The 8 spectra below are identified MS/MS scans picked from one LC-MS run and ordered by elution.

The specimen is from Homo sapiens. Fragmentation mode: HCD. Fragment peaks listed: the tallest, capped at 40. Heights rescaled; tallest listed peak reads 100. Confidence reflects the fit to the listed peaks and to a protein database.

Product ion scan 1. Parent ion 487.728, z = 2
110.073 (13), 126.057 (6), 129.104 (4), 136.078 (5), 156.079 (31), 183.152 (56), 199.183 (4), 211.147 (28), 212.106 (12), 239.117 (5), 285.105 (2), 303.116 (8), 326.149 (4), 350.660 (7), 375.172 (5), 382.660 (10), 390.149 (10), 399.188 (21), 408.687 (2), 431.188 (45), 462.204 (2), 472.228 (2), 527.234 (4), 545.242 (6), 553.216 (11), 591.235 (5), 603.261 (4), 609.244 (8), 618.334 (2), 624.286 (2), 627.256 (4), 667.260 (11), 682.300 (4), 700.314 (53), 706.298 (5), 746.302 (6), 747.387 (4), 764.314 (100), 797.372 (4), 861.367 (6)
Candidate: LPPNYSM(+15.99)H (99%)
Modified residues: oxidation on M7 | Monoisotopic mass: 973.4328 Da | Cleavages seen: 7 of 7 | From protein: Dedicator of cytokinesis protein 8 (DOCK8, Q8NF50)
Interpreted peaks: 764.314 y6 | 183.152 a2 | 700.314 y6-CH4SO | 431.188 y7 2+ | 156.079 y1 | 211.147 b2 | 399.188 y7-CH4SO 2+ | 110.073 imm H | 212.106 PN internal | 553.216 y4 | 667.260 y5 | 390.149 y3 | 382.660 y6 2+ | 609.244 PNYSM(+15.99) internal | 303.116 y2 | 350.660 y6-CH4SO 2+ | 861.367 y7 | 746.302 y6-H2O | 706.298 PPNYSM(+15.99) internal | 239.117 y2-CH4SO | 375.172 PNY internal | 136.078 imm Y | 797.372 y7-CH4SO | 603.261 y5-CH4SO | 326.149 y3-CH4SO | 462.204 PNYS internal | 285.105 y2-H2O | 472.228 PPNY internal

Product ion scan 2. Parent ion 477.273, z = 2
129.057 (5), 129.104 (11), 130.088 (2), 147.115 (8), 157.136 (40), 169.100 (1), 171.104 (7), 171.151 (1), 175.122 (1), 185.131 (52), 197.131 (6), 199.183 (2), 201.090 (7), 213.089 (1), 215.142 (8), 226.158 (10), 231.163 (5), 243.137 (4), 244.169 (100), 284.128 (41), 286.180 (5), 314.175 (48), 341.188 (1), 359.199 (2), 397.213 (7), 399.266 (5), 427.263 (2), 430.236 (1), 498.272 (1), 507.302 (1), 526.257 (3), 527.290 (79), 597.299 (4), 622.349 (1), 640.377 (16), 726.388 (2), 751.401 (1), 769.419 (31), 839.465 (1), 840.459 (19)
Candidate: LAEIPADPK (99%)
Modified residues: none | Monoisotopic mass: 952.5229 Da | Cleavages seen: 8 of 8 | From protein: Dedicator of cytokinesis protein 8 (DOCK8, Q8NF50)
Interpreted peaks: 244.169 y2 | 527.290 y5 | 185.131 b2 | 314.175 b3 | 284.128 PAD internal | 157.136 a2 | 769.419 y7 | 840.459 y8 | 640.377 y6 | 129.104 y1-H2O | 226.158 y2-H2O | 215.142 EI-CO internal | 147.115 y1 | 201.090 AE internal | 397.213 IPAD internal | 399.266 a4 | 286.180 a3 | 243.137 EI internal | 130.088 y1-NH3 | 427.263 b4 | 359.199 y3 | 430.236 y4 | 169.100 PA internal | 341.188 y3-H2O | 213.089 DP internal

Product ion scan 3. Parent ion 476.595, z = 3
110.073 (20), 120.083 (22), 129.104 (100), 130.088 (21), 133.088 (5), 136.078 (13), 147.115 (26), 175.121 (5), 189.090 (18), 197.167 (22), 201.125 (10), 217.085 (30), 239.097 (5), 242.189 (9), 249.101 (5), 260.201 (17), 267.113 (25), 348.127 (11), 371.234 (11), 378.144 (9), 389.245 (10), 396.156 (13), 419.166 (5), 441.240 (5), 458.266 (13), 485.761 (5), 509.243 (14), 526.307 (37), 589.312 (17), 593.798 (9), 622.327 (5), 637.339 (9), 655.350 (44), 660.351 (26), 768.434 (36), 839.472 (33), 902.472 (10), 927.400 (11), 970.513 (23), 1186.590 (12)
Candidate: KISEMALEHELK (99%)
Modified residues: none | Monoisotopic mass: 1426.7490 Da | Cleavages seen: 9 of 11 | From protein: Dedicator of cytokinesis protein 8 (DOCK8, Q8NF50)
Interpreted peaks: 129.104 y1-H2O | 655.350 y5 | 526.307 y4 | 768.434 y6 | 839.472 y7 | 217.085 SE internal | 147.115 y1 | 660.351 b6 | 267.113 EH internal | 970.513 y8 | 130.088 y1-NH3 | 110.073 imm H | 189.090 SE-CO internal | 260.201 y2 | 589.312 b5 | 509.243 LEHE internal | 396.156 EHE internal | 458.266 b4 | 1186.590 y10 | 348.127 SEM internal | 371.234 y3-H2O | 902.472 b8 | 389.245 y3 | 201.125 IS internal | 637.339 y5-H2O | 242.189 b2 | 378.144 EHE-H2O internal | 593.798 y10 2+ | 249.101 EH-H2O internal | 419.166 SEMA internal | 441.240 b4-NH3 | 485.761 y8 2+

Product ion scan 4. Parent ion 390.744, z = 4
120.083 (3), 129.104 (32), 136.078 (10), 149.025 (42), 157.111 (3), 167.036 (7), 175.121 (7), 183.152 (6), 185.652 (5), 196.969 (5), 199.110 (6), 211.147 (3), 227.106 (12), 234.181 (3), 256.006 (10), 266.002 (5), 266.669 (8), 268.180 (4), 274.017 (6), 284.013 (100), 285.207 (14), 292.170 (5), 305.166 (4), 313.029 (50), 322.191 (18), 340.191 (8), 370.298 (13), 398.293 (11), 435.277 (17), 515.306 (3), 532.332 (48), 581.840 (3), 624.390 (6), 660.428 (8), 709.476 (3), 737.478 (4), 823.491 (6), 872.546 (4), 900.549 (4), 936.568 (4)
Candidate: RKIPELYKPIFR (99%)
Modified residues: none | Monoisotopic mass: 1558.9348 Da | Cleavages seen: 9 of 11 | From protein: Dedicator of cytokinesis protein 8 (DOCK8, Q8NF50)
Interpreted peaks: 532.332 y4 | 322.191 y2 | 435.277 y3 | 285.207 b2 | 370.298 a3 | 398.293 b3 | 136.078 imm Y | 266.669 y4 2+ | 340.191 IPE internal | 660.428 y5 | 175.121 y1 | 624.390 b5 | 823.491 y6 | 305.166 y2-NH3 | 872.546 a7 | 737.478 b6 | 268.180 b2-NH3 | 900.549 b7 | 515.306 y4-NH3 | 709.476 a6 | 157.111 y1-H2O | 581.840 y9 2+ | 120.083 imm F

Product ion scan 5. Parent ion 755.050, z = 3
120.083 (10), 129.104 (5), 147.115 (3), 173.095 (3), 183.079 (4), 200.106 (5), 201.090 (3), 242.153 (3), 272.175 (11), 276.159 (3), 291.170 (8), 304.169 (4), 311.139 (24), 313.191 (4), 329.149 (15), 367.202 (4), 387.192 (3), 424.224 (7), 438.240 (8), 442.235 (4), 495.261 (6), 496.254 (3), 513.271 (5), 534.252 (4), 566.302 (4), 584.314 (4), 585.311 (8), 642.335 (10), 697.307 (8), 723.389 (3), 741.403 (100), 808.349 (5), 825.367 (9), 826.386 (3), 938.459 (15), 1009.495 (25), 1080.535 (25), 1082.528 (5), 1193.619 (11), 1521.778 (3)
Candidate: (+43.01)-ERTRREAQLAALQYEEEK (90%)
Modified residues: carbamylation on the N-terminus | Monoisotopic mass: 2262.1353 Da | Cleavages seen: 9 of 17 | From protein: DISP complex protein LRCH3 (LRCH3, Q96II8)
Interpreted peaks: 1080.535 y9 | 1009.495 y8 | 311.139 EAQ-H2O internal | 938.459 y7 | 329.149 EAQ internal | 1193.619 y10 | 825.367 y6 | 697.307 y5 | 129.104 y1-H2O | 808.349 y6-NH3 | 442.235 EAQL internal | 534.252 y4 | 313.191 AQL internal | 147.115 y1 | 276.159 y2 | 387.192 y3-H2O

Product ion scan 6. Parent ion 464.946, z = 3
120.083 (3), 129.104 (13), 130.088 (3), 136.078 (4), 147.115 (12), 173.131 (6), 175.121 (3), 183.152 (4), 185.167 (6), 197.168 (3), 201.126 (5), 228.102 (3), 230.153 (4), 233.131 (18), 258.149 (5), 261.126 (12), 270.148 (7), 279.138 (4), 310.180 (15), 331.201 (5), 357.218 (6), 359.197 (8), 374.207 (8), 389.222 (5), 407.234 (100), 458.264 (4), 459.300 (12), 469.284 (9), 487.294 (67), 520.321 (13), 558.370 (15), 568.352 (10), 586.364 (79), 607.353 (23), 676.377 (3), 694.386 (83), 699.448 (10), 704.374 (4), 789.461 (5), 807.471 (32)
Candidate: KTSGIVLSSLPYK (99%)
Modified residues: none | Monoisotopic mass: 1391.8024 Da | Cleavages seen: 10 of 12 | From protein: Dedicator of cytokinesis protein 8 (DOCK8, Q8NF50)
Interpreted peaks: 407.234 y3 | 694.386 y6 | 586.364 b6 | 487.294 b5 | 807.471 y7 | 607.353 y5 | 233.131 PY-CO internal | 310.180 y2 | 558.370 a6 | 129.104 y1-H2O | 520.321 y4 | 261.126 PY internal | 147.115 y1 | 459.300 a5 | 568.352 b6-H2O | 699.448 b7 | 469.284 b5-H2O | 374.207 b4 | 359.197 TSGI internal | 173.131 LS-CO internal | 357.218 SGIV internal | 789.461 y7-H2O | 201.126 LS internal | 258.149 SGI internal | 389.222 y3-H2O | 230.153 b2 | 136.078 imm Y | 676.377 y6-H2O | 130.088 y1-NH3

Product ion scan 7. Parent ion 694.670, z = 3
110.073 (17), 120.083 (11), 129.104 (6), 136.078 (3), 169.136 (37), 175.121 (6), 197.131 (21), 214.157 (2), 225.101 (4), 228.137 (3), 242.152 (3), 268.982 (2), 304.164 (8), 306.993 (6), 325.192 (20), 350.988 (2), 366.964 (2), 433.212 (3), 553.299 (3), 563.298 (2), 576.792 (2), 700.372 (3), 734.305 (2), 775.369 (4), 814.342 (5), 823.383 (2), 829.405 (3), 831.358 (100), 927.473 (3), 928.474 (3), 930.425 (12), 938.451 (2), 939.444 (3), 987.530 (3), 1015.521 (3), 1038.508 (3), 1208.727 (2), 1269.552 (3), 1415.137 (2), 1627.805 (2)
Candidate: PVQIDFIDSHVPGEDEER (99%)
Modified residues: none | Monoisotopic mass: 2080.9702 Da | Cleavages seen: 13 of 17 | From protein: Leucine-rich repeat and calponin homology domain-containing protein 4 (LRCH4, O75427)
Interpreted peaks: 831.358 y7 | 169.136 a2 | 197.131 b2 | 325.192 b3 | 110.073 imm H | 930.425 y8 | 120.083 imm F | 304.164 y2 | 175.121 y1 | 814.342 y7-NH3 | 225.101 SH internal | 553.299 b5 | 928.474 b8 | 987.530 a9 | 1269.552 y11 | 242.152 QI internal | 433.212 y3 | 1015.521 b9 | 228.137 VQ internal | 700.372 b6 | 734.305 y6 | 576.792 b10 2+ | 214.157 QI-CO internal

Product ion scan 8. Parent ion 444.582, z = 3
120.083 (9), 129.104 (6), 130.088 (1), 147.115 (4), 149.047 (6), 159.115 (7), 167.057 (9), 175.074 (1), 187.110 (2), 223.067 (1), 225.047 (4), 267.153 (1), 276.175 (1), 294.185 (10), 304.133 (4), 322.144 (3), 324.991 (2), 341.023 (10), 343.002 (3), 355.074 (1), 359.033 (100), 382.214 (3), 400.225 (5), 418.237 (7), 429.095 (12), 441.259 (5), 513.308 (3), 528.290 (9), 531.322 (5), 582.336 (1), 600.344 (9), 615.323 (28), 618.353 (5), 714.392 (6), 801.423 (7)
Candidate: KTSTLSVSSFFK (99%)
Modified residues: none | Monoisotopic mass: 1330.7133 Da | Cleavages seen: 8 of 11 | From protein: Dedicator of cytokinesis protein 8 (DOCK8, Q8NF50)
Interpreted peaks: 615.323 y5 | 294.185 y2 | 120.083 imm F | 528.290 y4 | 600.344 b6-H2O | 418.237 b4 | 801.423 y7 | 129.104 y1-H2O | 714.392 y6 | 618.353 b6 | 400.225 b4-H2O | 531.322 b5 | 441.259 y3 | 304.133 SSF-H2O internal | 147.115 y1 | 322.144 SSF internal | 513.308 b5-H2O | 130.088 y1-NH3 | 276.175 y2-H2O